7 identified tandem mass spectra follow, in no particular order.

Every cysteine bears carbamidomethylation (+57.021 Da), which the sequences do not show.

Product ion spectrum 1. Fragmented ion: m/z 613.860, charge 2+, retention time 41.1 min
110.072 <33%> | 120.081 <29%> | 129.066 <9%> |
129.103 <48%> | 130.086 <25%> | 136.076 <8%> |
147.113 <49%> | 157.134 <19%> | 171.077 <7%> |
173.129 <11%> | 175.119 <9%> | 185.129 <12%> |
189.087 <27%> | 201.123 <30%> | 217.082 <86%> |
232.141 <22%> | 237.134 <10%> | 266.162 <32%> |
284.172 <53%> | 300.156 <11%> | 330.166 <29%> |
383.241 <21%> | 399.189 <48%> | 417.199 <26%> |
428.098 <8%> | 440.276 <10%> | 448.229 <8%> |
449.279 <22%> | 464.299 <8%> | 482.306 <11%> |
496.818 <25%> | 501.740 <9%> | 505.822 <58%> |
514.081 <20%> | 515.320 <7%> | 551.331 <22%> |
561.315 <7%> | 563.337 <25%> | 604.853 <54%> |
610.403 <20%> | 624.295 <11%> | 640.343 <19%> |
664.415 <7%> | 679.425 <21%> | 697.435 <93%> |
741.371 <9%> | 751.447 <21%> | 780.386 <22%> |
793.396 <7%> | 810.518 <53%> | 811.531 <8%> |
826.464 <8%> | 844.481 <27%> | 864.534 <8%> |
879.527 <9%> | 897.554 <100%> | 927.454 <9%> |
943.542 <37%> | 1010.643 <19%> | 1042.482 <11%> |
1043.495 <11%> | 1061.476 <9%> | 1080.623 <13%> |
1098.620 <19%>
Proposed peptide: TDLSLSKVVHK
Chance of being right: 0.99
Bonds covered: 10 of 10
Source protein: Serpin B6 (SERPINB6, P35237)
Location: 308-318
Peak labels: 110.072 -> immonium H; 129.103 -> y1-H2O; 130.086 -> y1-NH3; 147.113 -> y1; 173.129 -> int LS-CO; 189.087 -> a2; 201.123 -> int LS; 217.082 -> b2; 237.134 -> int VH; 266.162 -> y2-H2O; 284.172 -> y2; 330.166 -> b3; 383.241 -> y3; 399.189 -> b4-H2O; 417.199 -> b4; 440.276 -> y8-H2O²⁺; 449.279 -> y8²⁺; 464.299 -> y4-H2O; 482.306 -> y4; 496.818 -> y9-H2O²⁺; 505.822 -> y9²⁺; 563.337 -> y10²⁺; 604.853 -> precursor-H2O²⁺; 610.403 -> y5; 679.425 -> y6-H2O; 697.435 -> y6; 810.518 -> y7; 826.464 -> b8-H2O; 844.481 -> b8; 897.554 -> y8; 943.542 -> b9; 1010.643 -> y9

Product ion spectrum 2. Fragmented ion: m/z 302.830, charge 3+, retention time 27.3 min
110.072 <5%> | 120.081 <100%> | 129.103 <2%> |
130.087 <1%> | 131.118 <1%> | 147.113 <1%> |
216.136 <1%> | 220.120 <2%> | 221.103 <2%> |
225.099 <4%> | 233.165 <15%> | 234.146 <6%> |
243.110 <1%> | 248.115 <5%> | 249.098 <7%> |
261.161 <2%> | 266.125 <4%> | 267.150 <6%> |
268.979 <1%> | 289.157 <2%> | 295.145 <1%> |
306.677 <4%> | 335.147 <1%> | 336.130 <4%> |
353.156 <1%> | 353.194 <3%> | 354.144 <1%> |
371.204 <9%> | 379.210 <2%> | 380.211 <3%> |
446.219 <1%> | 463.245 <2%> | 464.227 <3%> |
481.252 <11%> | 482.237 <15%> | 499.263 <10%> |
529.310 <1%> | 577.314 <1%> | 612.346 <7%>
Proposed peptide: FFIQHSK
Chance of being right: 0.90
Bonds covered: 6 of 6
Source protein: Serpin B6 (SERPINB6, P35237)
Location: 357-363
Peak labels: 110.072 -> immonium H; 120.081 -> immonium F; 129.103 -> y1-H2O; 130.087 -> y1-NH3; 147.113 -> y1; 216.136 -> y2-H2O; 225.099 -> int HS; 233.165 -> int FI-CO; 234.146 -> y2; 261.161 -> int FI; 266.125 -> int QH; 267.150 -> a2; 295.145 -> b2; 306.677 -> y5²⁺; 335.147 -> int QHS-H2O; 353.156 -> int QHS; 353.194 -> y3-H2O; 371.204 -> y3; 379.210 -> int IQH; 380.211 -> y6²⁺; 481.252 -> y4-H2O; 482.237 -> y4-NH3; 499.263 -> y4; 612.346 -> y5

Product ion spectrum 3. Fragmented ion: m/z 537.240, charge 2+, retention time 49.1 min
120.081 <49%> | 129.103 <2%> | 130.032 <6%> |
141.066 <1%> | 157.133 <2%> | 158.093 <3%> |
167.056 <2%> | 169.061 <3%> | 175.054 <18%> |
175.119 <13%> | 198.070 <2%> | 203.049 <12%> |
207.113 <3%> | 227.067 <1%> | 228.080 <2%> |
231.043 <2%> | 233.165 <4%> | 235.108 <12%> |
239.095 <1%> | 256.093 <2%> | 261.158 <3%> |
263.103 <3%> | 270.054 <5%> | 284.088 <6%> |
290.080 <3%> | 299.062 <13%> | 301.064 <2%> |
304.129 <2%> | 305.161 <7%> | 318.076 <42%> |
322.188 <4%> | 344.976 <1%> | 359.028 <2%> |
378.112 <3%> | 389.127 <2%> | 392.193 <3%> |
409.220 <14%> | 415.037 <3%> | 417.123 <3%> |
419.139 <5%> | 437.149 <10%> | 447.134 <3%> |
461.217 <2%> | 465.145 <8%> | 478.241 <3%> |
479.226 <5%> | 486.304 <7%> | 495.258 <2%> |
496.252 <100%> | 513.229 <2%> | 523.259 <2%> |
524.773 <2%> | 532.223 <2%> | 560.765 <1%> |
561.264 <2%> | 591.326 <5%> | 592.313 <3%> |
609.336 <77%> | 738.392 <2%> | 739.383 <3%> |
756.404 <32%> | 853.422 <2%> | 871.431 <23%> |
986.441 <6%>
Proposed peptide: (ac)-CDFLSSFR
Chance of being right: 0.99
Bonds covered: 7 of 7
Source protein: Serpin B6 (SERPINB6, P35237)
Location: 100-107
Peak labels: 120.081 -> immonium F; 158.093 -> y1-NH3; 175.054 -> a1; 175.119 -> y1; 203.049 -> b1; 207.113 -> int SF-CO; 233.165 -> int FL-CO; 235.108 -> int SF; 261.158 -> int FL; 263.103 -> int DF; 290.080 -> a2; 305.161 -> y2-NH3; 318.076 -> b2; 322.188 -> y2; 392.193 -> y3-NH3; 409.220 -> y3; 437.149 -> a3; 447.134 -> b3-H2O; 465.145 -> b3; 478.241 -> y4-H2O; 479.226 -> y4-NH3; 496.252 -> y4; 591.326 -> y5-H2O; 592.313 -> y5-NH3; 609.336 -> y5; 738.392 -> y6-H2O; 739.383 -> y6-NH3; 756.404 -> y6; 853.422 -> y7-H2O; 871.431 -> y7

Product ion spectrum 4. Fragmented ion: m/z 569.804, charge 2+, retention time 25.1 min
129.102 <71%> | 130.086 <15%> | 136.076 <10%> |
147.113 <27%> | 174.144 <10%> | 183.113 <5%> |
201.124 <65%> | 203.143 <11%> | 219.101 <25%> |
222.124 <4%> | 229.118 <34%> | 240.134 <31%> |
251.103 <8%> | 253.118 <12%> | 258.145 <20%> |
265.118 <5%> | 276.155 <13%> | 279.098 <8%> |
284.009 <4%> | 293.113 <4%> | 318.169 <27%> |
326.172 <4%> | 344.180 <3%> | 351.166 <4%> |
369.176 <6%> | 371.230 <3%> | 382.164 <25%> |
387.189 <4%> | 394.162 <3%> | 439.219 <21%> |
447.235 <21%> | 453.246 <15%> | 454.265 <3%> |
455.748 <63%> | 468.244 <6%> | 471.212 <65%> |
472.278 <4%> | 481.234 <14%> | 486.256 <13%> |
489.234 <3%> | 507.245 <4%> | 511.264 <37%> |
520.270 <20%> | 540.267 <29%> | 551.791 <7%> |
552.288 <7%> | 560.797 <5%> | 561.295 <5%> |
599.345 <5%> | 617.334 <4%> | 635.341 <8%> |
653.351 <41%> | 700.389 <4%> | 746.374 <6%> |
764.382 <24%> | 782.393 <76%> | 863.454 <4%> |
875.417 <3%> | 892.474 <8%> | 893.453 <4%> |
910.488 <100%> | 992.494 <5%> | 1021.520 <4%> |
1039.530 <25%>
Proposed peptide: VEKELTYEK
Chance of being right: 0.99
Bonds covered: 8 of 8
Source protein: Serpin B6 (SERPINB6, P35237)
Location: 244-252
Peak labels: 129.102 -> y1-H2O; 130.086 -> y1-NH3; 136.076 -> immonium Y; 147.113 -> y1; 201.124 -> a2; 229.118 -> b2; 258.145 -> y2-H2O; 265.118 -> int TY; 276.155 -> y2; 293.113 -> int YE; 326.172 -> int ELT-H2O; 344.180 -> int ELT; 369.176 -> int EKE-H2O; 371.230 -> int KEL; 387.189 -> int EKE; 394.162 -> int TYE; 439.219 -> y3; 447.235 -> y7-NH3²⁺; 455.748 -> y7²⁺; 468.244 -> b4-H2O; 472.278 -> int KELT; 486.256 -> b4; 507.245 -> int ELTY; 511.264 -> y8-H2O²⁺; 520.270 -> y8²⁺; 540.267 -> y4; 560.797 -> precursor-H2O²⁺; 561.295 -> precursor-NH3²⁺; 599.345 -> b5; 635.341 -> y5-H2O; 653.351 -> y5; 700.389 -> b6; 764.382 -> y6-H2O; 782.393 -> y6; 863.454 -> b7; 892.474 -> y7-H2O; 910.488 -> y7; 992.494 -> b8; 1021.520 -> y8-H2O; 1039.530 -> y8

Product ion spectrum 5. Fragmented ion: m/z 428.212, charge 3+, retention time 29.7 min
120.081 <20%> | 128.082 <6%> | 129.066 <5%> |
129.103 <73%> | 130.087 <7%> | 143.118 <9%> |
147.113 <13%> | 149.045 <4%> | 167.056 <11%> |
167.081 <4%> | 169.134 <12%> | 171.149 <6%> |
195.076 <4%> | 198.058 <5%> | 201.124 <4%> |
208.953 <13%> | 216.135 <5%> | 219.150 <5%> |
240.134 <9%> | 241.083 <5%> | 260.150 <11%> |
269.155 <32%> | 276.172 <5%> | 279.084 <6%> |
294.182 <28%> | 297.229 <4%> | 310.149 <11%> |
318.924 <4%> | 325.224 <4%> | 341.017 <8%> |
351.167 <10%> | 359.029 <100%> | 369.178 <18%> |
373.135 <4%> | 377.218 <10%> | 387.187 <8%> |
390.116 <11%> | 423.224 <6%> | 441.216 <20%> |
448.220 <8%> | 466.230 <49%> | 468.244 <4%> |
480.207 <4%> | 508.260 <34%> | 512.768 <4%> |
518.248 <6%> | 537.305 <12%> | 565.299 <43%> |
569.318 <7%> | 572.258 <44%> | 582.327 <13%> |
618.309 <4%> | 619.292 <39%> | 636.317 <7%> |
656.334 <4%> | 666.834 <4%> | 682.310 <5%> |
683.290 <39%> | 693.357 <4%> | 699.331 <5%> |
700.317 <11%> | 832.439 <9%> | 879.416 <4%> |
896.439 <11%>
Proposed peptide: EEKPVQMM(ox)FK
Chance of being right: 0.98
Bonds covered: 7 of 9
Source protein: Serpin B6 (SERPINB6, P35237)
Location: 193-202
Peak labels: 120.081 -> immonium F; 129.103 -> y1-H2O; 130.087 -> y1-NH3; 147.113 -> y1; 241.083 -> b2-H2O; 276.172 -> y2-H2O; 294.182 -> y2; 325.224 -> int KPV; 369.178 -> b3-H2O; 377.218 -> y3-CH4SO; 387.187 -> b3; 441.216 -> y3; 466.230 -> b4-H2O; 508.260 -> y4-CH4SO; 512.768 -> y8²⁺; 565.299 -> b5-H2O; 572.258 -> y4; 636.317 -> y5-CH4SO; 683.290 -> y5-NH3; 693.357 -> b6-H2O; 700.317 -> y5; 832.439 -> y7-CH4SO; 879.416 -> y7-NH3; 896.439 -> y7

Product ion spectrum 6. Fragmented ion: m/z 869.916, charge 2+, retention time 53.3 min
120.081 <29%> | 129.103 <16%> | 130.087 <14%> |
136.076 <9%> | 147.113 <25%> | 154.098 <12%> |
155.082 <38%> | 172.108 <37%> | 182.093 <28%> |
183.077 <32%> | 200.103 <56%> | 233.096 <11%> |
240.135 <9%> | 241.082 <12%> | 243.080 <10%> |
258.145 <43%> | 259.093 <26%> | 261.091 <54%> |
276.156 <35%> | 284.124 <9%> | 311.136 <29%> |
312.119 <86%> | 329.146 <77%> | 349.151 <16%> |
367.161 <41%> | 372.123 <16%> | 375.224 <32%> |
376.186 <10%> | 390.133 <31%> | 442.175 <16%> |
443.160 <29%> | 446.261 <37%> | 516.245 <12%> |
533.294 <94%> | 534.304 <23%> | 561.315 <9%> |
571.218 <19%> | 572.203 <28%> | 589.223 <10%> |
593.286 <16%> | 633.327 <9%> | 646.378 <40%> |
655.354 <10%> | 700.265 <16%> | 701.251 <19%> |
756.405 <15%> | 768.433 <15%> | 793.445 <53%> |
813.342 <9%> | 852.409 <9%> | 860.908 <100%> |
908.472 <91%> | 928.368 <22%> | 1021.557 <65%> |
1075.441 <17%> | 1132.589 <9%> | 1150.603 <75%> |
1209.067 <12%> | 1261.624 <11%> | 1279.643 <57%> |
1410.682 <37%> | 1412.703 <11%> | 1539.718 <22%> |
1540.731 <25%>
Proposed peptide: QAEMEELDFISAVEK
Chance of being right: 0.99
Bonds covered: 13 of 14
Source protein: Serpin B6 (SERPINB6, P35237)
Location: 115-129
Peak labels: 120.081 -> immonium F; 129.103 -> y1-H2O; 130.087 -> y1-NH3; 147.113 -> y1; 172.108 -> a2; 182.093 -> b2-H2O; 183.077 -> b2-NH3; 200.103 -> b2; 233.096 -> int EM-CO; 241.082 -> int EE-H2O; 243.080 -> int EM-H2O; 258.145 -> y2-H2O; 259.093 -> int EE; 261.091 -> int EM; 276.156 -> y2; 311.136 -> b3-H2O; 312.119 -> b3-NH3; 329.146 -> b3; 372.123 -> int EME-H2O; 375.224 -> y3; 376.186 -> int LDF; 390.133 -> int EME; 442.175 -> b4-H2O; 443.160 -> b4-NH3; 446.261 -> y4; 533.294 -> y5; 571.218 -> b5-H2O; 572.203 -> b5-NH3; 589.223 -> b5; 646.378 -> y6; 700.265 -> b6-H2O; 701.251 -> b6-NH3; 793.445 -> y7; 813.342 -> b7-H2O; 860.908 -> precursor-H2O²⁺; 908.472 -> y8; 928.368 -> b8-H2O; 1021.557 -> y9; 1075.441 -> b9-H2O; 1132.589 -> y10-H2O; 1150.603 -> y10; 1261.624 -> y11-H2O; 1279.643 -> y11; 1410.682 -> y12; 1539.718 -> y13; 1540.731 -> y13 isotope

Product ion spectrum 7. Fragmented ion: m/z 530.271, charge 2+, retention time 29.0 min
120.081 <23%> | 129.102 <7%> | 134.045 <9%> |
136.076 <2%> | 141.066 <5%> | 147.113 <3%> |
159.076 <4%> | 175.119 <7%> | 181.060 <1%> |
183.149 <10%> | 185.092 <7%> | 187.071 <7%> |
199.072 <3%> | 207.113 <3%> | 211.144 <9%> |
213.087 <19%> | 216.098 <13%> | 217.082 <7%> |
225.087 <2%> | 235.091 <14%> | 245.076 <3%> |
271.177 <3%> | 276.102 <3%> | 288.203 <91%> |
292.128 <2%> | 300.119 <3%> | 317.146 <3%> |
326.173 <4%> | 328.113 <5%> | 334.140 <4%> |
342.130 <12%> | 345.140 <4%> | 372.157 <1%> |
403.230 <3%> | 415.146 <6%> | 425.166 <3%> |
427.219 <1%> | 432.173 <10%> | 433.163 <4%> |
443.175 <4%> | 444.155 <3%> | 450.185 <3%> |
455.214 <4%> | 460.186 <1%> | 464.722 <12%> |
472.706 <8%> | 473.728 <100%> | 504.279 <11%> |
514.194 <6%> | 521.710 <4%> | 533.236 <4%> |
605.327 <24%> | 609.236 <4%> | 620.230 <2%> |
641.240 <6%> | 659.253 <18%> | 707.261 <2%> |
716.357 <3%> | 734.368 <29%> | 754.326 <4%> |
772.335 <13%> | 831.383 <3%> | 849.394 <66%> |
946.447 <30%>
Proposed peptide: LPDETTDLR
Chance of being right: 0.99
Bonds covered: 8 of 8
Source protein: Serpin B6 (SERPINB6, P35237)
Location: 234-242
Peak labels: 175.119 -> y1; 183.149 -> a2; 185.092 -> int PD-CO; 199.072 -> int TD-H2O; 211.144 -> b2; 213.087 -> int PD; 217.082 -> int TD; 245.076 -> int DE; 271.177 -> y2-NH3; 288.203 -> y2; 326.173 -> b3; 342.130 -> int PDE; 403.230 -> y3; 427.219 -> a4; 443.175 -> int PDET; 455.214 -> b4; 464.722 -> y8-H2O²⁺; 473.728 -> y8²⁺; 504.279 -> y4; 605.327 -> y5; 659.253 -> int PDETTD; 716.357 -> y6-H2O; 734.368 -> y6; 754.326 -> b7-H2O; 772.335 -> b7; 831.383 -> y7-H2O; 849.394 -> y7; 946.447 -> y8

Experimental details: The sample comes from Homo sapiens. Ion dissociation was performed by HCD.